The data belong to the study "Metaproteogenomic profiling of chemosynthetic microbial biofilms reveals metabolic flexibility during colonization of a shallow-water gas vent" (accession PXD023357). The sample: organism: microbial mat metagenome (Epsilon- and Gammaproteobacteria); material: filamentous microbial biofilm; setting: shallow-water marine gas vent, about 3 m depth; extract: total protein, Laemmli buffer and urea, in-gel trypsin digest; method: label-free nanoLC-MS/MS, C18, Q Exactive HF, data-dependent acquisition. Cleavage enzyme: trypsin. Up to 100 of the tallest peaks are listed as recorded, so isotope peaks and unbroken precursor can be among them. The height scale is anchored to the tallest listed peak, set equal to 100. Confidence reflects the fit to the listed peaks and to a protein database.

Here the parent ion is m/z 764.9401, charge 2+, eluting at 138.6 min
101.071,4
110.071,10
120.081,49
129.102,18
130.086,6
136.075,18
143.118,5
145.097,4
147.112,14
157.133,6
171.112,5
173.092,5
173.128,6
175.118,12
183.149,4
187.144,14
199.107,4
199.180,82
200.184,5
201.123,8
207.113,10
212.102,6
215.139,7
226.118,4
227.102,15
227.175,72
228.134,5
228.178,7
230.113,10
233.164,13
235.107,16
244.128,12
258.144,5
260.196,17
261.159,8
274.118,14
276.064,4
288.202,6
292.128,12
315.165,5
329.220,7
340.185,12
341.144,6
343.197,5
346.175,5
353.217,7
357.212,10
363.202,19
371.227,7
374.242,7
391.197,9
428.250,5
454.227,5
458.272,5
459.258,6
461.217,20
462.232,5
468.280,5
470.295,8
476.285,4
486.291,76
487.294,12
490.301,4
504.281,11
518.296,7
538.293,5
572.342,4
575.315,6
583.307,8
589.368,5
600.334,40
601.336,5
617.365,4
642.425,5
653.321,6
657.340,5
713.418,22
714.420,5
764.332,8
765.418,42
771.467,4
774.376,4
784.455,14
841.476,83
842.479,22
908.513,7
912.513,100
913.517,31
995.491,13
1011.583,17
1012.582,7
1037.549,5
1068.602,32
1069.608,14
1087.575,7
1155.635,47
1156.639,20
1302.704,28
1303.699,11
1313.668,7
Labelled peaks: {"120.081": "imm F", "129.102": "y1-H2O", "130.086": "y1-NH3", "143.118": "int. VA-CO", "147.112": "y1", "171.112": "int. VA", "199.107": "int. PE-CO", "199.180": "a2", "200.184": "a2 M+1", "207.113": "int. FS-CO", "212.102": "int. NP", "226.118": "int. SGV-H2O", "227.102": "int. PE", "227.175": "b2", "228.134": "int. IN", "228.178": "b2 M+1", "233.164": "int. LF-CO", "235.107": "int. FS", "244.128": "int. SGV", "260.196": "y2", "261.159": "int. LF", "274.118": "int. FSG-H2O", "292.128": "int. FSG", "315.165": "int. SGVA", "340.185": "int. PEL", "341.144": "int. NPE", "371.227": "y3-H2O", "374.242": "b3", "391.197": "int. FSGV", "454.227": "int. INPE", "468.280": "y4-H2O", "486.291": "y4", "487.294": "y4 M+1", "490.301": "a5", "518.296": "b5", "583.307": "y5-NH3", "589.368": "a6", "600.334": "y5", "601.336": "y5 M+1", "617.365": "b6", "713.418": "y6", "714.420": "y6 M+1", "784.455": "y7", "841.476": "y8", "842.479": "y8 M+1", "912.513": "y9", "913.517": "y9 M+1", "1011.583": "y10", "1012.582": "y10 M+1", "1068.602": "y11", "1069.608": "y11 M+1", "1155.635": "y12", "1156.639": "y12 M+1", "1302.704": "y13", "1303.699": "y13 M+1"}
Interpretation: LLFSGVAGAINPELK
Reliability: high
PTMs: none; Chemical formula: C71H117N17O20; Calculated monoisotopic mass: 1527.8661 Da; Explained intensity: 74%; Cleavages seen: 12 of 14; Observed mass: 1527.866 Da; Order not fixed by the main ion series: P12-E13
Probably co-isolated: SAAILDLAAEIPGC[Carbamidomethyl]K (2+), giving b3 230.113, b4 343.197, y4 461.217, y7 774.376